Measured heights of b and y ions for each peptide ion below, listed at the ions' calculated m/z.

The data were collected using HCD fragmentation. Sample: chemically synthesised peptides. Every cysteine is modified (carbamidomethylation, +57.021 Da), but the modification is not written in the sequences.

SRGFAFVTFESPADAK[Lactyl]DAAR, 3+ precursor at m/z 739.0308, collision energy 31
175.119 = 52 y1
246.156 = 16 y2
317.193 = 50 y3
383.206 = 8 b7 2+
432.220 = 15 y4
433.730 = 17 b8 2+
448.230 = 4 b4
493.749 = 100 y9 2+
519.267 = 19 b5
537.265 = 13 y10 2+
571.785 = 5 b10 2+
615.301 = 20 b11 2+
632.336 = 24 y5
666.336 = 28 b6
703.373 = 43 y6
765.404 = 50 b7
792.378 = 1 b15 2+
818.400 = 74 y7
866.452 = 59 b8
884.431 = 1 y16 2+
889.437 = 30 y8
892.436 = 2 b16 2+
986.476 = 95 y18 2+
986.490 = 95 y9
1064.526 = 24 y19 2+
1073.522 = 36 y10
1142.563 = 31 b10
1202.565 = 26 y11
1229.595 = 26 b11
1326.648 = 1 b12
1349.633 = 1 y12
1450.681 = 6 y13
1512.712 = 1 b14

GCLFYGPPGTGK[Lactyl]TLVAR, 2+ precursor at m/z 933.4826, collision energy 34
175.119 = 20 y1
246.156 = 8 y2
331.143 = 3 b3
345.224 = 5 y3
458.309 = 4 y4
478.212 = 3 b4
536.311 = 13 y10 2+
559.356 = 3 y5
584.838 = 54 y11 2+
613.349 = 2 y12 2+
759.472 = 2 y6
816.494 = 9 y7
917.541 = 4 y8
974.563 = 7 y9
1071.616 = 34 y10
1168.668 = 61 y11
1225.690 = 100 y12
1388.753 = 49 y13
1535.822 = 10 y14
1648.906 = 2 y15

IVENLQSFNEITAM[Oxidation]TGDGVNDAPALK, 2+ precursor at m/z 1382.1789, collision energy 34
147.113 = 21 y1
213.160 = 20 b2
428.287 = 100 y4
456.245 = 40 b4
499.324 = 39 y5
569.329 = 24 b5
728.394 = 34 y7
884.484 = 38 y9
1056.532 = 18 y11
1476.700 = 21 y15

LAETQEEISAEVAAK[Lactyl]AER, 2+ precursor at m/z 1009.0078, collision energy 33
175.119 = 19 y1
185.128 = 18 b2
304.162 = 4 y2
314.171 = 7 b3
375.199 = 16 y3
415.219 = 4 b4
543.277 = 7 b5
575.315 = 10 y4
646.352 = 11 y5
672.320 = 9 b6
717.389 = 23 y6
801.362 = 8 b7
816.457 = 27 y7
945.500 = 26 y8
1016.537 = 34 y9
1103.569 = 100 y10
1216.653 = 42 y11
1345.696 = 42 y12
1474.738 = 32 y13
1602.797 = 10 y14
1703.845 = 4 y15

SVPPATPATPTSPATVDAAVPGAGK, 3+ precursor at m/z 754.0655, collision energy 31
147.113 = 13 y1
187.108 = 7 b2
204.134 = 6 y2
275.171 = 1 y3
284.160 = 10 b3
300.179 = 2 y7 2+
332.193 = 5 y4
381.213 = 1 b4
429.246 = 100 y5
528.314 = 18 y6
553.298 = 8 b6
577.314 = 3 y13 2+
599.351 = 7 y7
670.388 = 12 y8
719.880 = 1 y16 2+
721.388 = 1 b8
785.415 = 20 y9
822.436 = 11 b9
854.449 = 2 y19 2+
884.484 = 7 y10
919.488 = 2 b10
940.492 = 3 y21 2+
985.531 = 3 y11
989.018 = 1 y22 2+
1020.536 = 1 b11
1037.544 = 1 y23 2+
1056.568 = 3 y12
1107.568 = 1 b12
1153.621 = 2 y13
1240.653 = 1 y14
1275.658 = 1 b14
1376.706 = 1 b15
1438.754 = 4 y16

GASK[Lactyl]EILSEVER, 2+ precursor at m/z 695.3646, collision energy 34
129.066 = 6 b2
175.119 = 19 y1
216.098 = 3 b3
304.162 = 7 y2
403.230 = 13 y3
416.214 = 3 b4
494.253 = 1 b9 2+
532.273 = 11 y4
545.257 = 6 b5
587.819 = 2 y9 2+
619.305 = 64 y5
631.335 = 1 y10 2+
658.341 = 4 b6
732.389 = 86 y6
845.473 = 80 y7
974.515 = 100 y8
1174.631 = 11 y9
1261.663 = 7 y10

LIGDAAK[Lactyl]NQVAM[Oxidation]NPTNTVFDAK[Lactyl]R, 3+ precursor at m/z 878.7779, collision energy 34
175.119 = 28 y1
227.175 = 17 b2
284.197 = 6 b3
375.235 = 11 y2
399.224 = 8 b4
446.272 = 60 y3
470.261 = 7 b5
492.261 = 8 b9 2+
541.298 = 9 b6
541.796 = 6 b10 2+
561.299 = 31 y4
562.291 = 7 y9 2+
577.314 = 3 b11 2+
610.817 = 13 y10 2+
708.367 = 100 y5
741.414 = 13 b7
807.436 = 48 y6
855.457 = 7 b8
908.484 = 49 y7
983.516 = 19 b9
1022.527 = 61 y8
1082.584 = 11 b10
1123.574 = 27 y9
1153.621 = 8 b11
1220.627 = 82 y10
1300.657 = 6 b12
1334.670 = 26 y11
1414.699 = 4 b13
1481.705 = 6 y12
1552.742 = 4 y13

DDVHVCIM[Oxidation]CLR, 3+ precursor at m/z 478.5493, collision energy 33
175.119 = 100 y1
231.061 = 11 b2
288.203 = 13 y2
467.188 = 23 b4
566.257 = 17 b5

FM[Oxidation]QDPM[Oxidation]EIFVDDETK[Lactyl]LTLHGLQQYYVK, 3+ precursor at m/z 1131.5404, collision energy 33
147.113 = 34 y1
246.181 = 24 y2
295.111 = 100 b2
409.245 = 29 y3
423.170 = 21 b3
538.197 = 41 b4
568.298 = 12 y9 2+
572.308 = 20 y4
675.364 = 8 y11 2+
700.366 = 8 y5
828.425 = 12 y6
882.488 = 8 y14 2+
998.531 = 55 y8
1004.523 = 10 y16 2+
1111.571 = 9 y18 2+
1135.589 = 59 y9
1185.105 = 21 y19 2+
1248.674 = 17 y10
1349.721 = 39 y11
1462.805 = 10 y12

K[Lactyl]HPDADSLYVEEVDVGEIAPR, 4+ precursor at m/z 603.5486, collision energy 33
175.119 = 100 y1
272.172 = 45 y2
338.182 = 18 b2
343.209 = 46 y3
456.293 = 80 y4
550.256 = 18 b9 2+
550.262 = 18 b4
585.336 = 34 y5
599.791 = 20 b10 2+
642.357 = 88 y6
664.312 = 15 b11 2+
736.326 = 14 b6
738.372 = 19 y13 2+
741.425 = 20 y7
823.358 = 37 b7
856.452 = 38 y8
936.442 = 68 b8
955.521 = 18 y9
1099.505 = 47 b9
1198.574 = 11 b10